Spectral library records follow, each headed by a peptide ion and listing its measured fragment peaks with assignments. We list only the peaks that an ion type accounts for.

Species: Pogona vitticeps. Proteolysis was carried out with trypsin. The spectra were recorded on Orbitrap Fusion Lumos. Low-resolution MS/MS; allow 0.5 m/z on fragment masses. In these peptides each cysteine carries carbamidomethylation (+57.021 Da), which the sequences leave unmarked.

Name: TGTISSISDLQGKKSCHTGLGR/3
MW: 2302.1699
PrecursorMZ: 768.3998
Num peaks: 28
159.4 2 b2
260.4 9 b3
345.4 2 y3
503.5 2 y5
640.5 2 y6
645.1 3 b13^2
665.0 2 y12^2
682.2 2 y19^3
721.5 7 y13^2
762.8 11 prec-18^3
779.1 6 y14^2
800.5 3 y7
822.5 14 y15^2
879.1 10 y16^2
887.6 9 y8
913.8 4 y17-18^2
922.8 40 y17^2
966.1 100 y18^2
1013.8 4 y19-18^2
1015.6 9 y9
1022.8 28 y19^2
1073.3 8 y20^2
1101.8 4 y21^2
1143.7 2 y10
1200.7 9 y11
1328.7 4 y12
1441.8 2 y13
1643.9 2 y15
Reliability: 99%